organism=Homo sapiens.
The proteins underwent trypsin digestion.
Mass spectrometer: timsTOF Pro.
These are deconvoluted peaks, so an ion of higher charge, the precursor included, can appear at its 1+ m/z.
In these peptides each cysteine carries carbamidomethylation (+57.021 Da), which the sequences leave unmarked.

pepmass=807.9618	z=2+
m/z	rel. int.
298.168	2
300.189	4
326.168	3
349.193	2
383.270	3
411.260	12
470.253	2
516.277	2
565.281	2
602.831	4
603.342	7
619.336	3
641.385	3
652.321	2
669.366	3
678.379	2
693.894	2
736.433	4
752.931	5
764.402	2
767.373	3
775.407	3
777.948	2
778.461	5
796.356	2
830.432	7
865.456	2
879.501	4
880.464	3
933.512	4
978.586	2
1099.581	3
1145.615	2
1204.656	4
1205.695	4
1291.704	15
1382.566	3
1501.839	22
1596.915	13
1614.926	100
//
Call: IPLSPEVTHTKPAPK (90%)
PTMs: none
Molecular formula: C74H123N19O21
Monoisotopic mass: 1613.9141 Da
Mass error: -3.1 ppm
Order not shown by the fragments: P2-L3, P5-E6, H9-K15
Fragment annotation:
411.260 → b_4+
602.831 → y_11++
619.336 → b_6-H2O+
693.894 → y_13-H2O++
736.433 → b_7+
778.461 → y_7+
879.501 → y_8+
978.586 → y_9+
1204.656 → y_11+
1291.704 → y_12+
1501.839 → y_14+
1614.926 → parent+